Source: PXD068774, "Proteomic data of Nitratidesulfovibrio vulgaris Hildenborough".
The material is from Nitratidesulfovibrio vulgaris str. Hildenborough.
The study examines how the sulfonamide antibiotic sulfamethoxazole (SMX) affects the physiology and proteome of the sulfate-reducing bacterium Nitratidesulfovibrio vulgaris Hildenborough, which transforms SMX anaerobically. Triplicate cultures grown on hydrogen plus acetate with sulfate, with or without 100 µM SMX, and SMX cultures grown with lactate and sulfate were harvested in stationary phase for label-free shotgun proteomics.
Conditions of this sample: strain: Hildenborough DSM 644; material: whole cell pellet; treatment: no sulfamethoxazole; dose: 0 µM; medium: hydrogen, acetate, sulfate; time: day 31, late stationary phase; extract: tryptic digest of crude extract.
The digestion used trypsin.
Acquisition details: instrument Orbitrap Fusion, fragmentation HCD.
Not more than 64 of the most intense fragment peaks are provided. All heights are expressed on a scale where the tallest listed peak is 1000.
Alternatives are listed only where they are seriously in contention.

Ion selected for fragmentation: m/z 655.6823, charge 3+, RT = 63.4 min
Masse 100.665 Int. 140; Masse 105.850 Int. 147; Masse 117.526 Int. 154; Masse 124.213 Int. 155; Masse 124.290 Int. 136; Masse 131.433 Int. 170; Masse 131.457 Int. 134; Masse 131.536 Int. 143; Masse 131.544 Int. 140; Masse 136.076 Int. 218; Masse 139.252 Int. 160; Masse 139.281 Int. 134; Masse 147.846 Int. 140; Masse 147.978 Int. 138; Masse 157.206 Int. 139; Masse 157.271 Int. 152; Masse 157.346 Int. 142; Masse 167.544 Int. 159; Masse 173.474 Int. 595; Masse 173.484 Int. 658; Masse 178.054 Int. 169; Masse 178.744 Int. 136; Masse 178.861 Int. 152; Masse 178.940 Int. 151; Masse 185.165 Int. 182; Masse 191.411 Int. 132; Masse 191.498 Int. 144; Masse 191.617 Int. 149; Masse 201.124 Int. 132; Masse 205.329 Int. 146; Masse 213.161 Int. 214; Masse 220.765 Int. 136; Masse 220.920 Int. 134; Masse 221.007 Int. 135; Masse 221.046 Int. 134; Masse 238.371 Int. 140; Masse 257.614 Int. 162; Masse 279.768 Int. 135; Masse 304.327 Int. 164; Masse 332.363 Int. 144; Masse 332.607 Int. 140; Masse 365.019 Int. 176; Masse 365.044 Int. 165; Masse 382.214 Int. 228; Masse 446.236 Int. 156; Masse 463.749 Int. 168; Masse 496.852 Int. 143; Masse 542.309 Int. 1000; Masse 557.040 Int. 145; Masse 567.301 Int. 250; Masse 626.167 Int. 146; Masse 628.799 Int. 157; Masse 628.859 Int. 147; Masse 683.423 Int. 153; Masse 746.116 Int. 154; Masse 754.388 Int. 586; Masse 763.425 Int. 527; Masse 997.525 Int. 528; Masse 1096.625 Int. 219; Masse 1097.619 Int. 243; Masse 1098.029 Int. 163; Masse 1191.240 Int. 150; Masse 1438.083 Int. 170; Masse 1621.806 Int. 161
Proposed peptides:
* (+57.02)-RPQQPVYAITPDPAAQR (30%)
Assigned peaks: immonium Y = 136.076, b6++ = 382.214, b7++ = 463.749, y5+ = 542.309, b4+ = 567.301, y7+ = 754.388, b6+ = 763.425, b8+ = 997.525